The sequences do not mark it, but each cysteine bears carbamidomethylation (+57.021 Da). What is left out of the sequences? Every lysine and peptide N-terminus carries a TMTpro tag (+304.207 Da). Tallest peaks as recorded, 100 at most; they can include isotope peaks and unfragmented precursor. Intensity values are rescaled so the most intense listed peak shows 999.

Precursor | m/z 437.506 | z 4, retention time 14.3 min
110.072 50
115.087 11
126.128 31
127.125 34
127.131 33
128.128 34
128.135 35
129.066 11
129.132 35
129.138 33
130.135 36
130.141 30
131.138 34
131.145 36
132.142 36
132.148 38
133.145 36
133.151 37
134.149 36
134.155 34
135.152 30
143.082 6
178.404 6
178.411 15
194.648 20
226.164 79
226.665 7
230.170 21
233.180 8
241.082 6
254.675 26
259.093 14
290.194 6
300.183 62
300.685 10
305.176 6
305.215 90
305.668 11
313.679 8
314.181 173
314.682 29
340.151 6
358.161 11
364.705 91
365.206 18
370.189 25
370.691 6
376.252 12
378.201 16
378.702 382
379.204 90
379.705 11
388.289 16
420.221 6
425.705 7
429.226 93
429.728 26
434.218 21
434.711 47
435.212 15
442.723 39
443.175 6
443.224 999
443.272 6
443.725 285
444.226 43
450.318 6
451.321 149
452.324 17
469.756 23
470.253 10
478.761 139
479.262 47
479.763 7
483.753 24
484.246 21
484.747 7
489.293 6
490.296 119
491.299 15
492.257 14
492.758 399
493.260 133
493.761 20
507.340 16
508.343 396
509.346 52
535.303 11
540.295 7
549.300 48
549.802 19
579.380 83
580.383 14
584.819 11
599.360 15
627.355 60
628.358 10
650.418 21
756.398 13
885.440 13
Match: ANHEEVLAAGK
Probability: 0.99
PTMs: only the fixed ones
Monoisotopic mass: 1745.9921 Da
Explained intensity: 86%
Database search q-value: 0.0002
Protein match: Purine nucleoside phosphorylase (PNP, P00491)
Order taken from the database: none
Annotated peaks:
  443.22 b5++
  492.76 b6++
  508.34 y2
  378.70 b4++
  443.73 b5++ isotope
  314.18 b3++
  451.32 y1
  493.26 b6++ isotope
  490.30 b2
  305.22 cleaved tag
  379.20 b4++ isotope
  579.38 y3
  226.16 y1++
  627.36 b3
  509.35 y2 isotope
  110.07 imm H
  549.30 b7++
  434.71 b5-NH3++
  444.23 b5++ 2nd isotope
  132.15 tag reporter
  133.15 tag reporter
  130.14 tag reporter
  134.15 tag reporter
  131.15 tag reporter
  133.15 tag reporter
  132.14 tag reporter
  128.14 tag reporter
  129.13 tag reporter
  128.13 tag reporter
  131.14 tag reporter
  127.13 tag reporter
  134.16 tag reporter
  129.14 tag reporter
  127.13 tag reporter
  126.13 tag reporter
  130.14 tag reporter
  135.15 tag reporter
  314.68 b3++ isotope
  254.68 y2++
  370.19 b4-NH3++
  483.75 b6-H2O++
  484.25 b6-NH3++
  650.42 y4
  434.22 b5-H2O++
  493.76 b6++ 2nd isotope
  549.80 b7++ isotope
  452.32 y1 isotope
  599.36 a3
  435.21 b5-NH3++ isotope
  491.30 b2 isotope
  259.09 int(EE)
  580.38 y3 isotope
  885.44 b5
  756.40 b4
  376.25 b1
  358.16 int(EEV)
  129.07 int(AG)
  305.67 b3-NH3++
  584.82 b8++
  115.09 int(AA-CO)
  379.71 b4++ 2nd isotope
  628.36 b3 isotope
  226.67 y1++ isotope
  484.75 b6-NH3++ isotope
  540.30 b7-H2O++
  290.19 y3++
  340.15 int(EEV-H2O)
  143.08 int(AA)
  241.08 int(EE-H2O)
  305.18 b3-H2O++
  370.69 b4-NH3++ isotope

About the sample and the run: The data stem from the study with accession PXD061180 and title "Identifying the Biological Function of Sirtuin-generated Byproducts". Source organism: Homo sapiens. Experimental condition: strain: HCT116; material: cell lysate; extract: soluble fraction after 48-58 °C heat gradient; multiplexed treatments: water control, O-acetyl-ADP-ribose, ADP-ribose, nicotinamide, NAD, AMP (1 mM each). Digestion of the proteins employed trypsin. Spectra from Orbitrap Fusion Lumos, fragmentation method HCD.